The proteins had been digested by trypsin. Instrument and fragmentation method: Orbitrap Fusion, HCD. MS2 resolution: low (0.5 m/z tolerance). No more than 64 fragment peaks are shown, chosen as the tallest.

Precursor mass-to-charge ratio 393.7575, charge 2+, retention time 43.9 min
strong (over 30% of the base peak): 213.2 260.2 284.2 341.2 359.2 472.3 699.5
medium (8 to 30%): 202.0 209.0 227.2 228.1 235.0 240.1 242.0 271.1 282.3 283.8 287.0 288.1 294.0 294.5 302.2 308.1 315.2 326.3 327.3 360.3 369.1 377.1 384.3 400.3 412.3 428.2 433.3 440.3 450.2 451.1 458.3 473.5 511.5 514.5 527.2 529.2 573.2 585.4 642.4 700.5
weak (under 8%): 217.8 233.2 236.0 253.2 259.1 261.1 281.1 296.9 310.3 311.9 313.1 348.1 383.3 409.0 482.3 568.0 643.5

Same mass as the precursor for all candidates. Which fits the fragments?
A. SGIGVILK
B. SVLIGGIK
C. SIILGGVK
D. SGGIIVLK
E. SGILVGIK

SGGIIVLK, option D. Totals of matched b and y ions: 7 for A, 3 for B, 4 for C, 10 for D and 6 for E.

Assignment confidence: high
Identified fragments:
- 202.0: b3
- 260.2: y2
- 315.2: b4
- 341.2: y3-H2O
- 359.2: y3
- 428.2: b5
- 472.3: y4
- 527.2: b6
- 585.4: y5
- 642.4: y6
- 643.5: y6 13C
- 699.5: y7
- 700.5: y7 13C